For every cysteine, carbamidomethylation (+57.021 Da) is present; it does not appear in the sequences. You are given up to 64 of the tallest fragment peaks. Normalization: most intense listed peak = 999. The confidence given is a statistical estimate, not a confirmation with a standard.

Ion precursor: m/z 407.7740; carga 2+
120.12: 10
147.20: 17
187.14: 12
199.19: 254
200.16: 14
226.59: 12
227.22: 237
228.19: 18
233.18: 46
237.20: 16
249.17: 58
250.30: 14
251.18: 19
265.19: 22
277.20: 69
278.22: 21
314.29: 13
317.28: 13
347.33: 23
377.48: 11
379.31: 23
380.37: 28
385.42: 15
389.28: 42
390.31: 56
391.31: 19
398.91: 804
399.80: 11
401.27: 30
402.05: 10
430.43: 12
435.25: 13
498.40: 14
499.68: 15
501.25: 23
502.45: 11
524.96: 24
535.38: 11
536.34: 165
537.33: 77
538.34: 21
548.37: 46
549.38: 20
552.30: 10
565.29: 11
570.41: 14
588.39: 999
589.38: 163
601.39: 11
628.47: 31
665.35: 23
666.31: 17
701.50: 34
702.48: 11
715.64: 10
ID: LLSALGLK
Reliability: near certain, 99%
Molecular formula: C38H71N9O10 | Calculated monoisotopic mass: 813.5324 Da | Precursor mass error: +1.3 ppm | Explained intensity: 68% | Backbone bonds with an ion: 3 of 7 | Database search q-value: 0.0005 | Neutral mass: 813.533 Da | Order not shown by the fragments: A4-K8
What each peak is: a2 199.19; b2 227.22; parent-H2O^2 398.91; y5 501.25; y6 588.39; y6+i 589.38; y7 701.50; y7+i 702.48

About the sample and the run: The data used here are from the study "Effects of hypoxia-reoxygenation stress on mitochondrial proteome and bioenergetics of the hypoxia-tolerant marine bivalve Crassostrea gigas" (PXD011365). Species: Magallana gigas. The sample: material: gill mitochondria; extract: phosphoprotein-enriched mitochondrial proteins. Protein cleavage by trypsin. Fragment masses are of low resolution, good to about 0.5 m/z.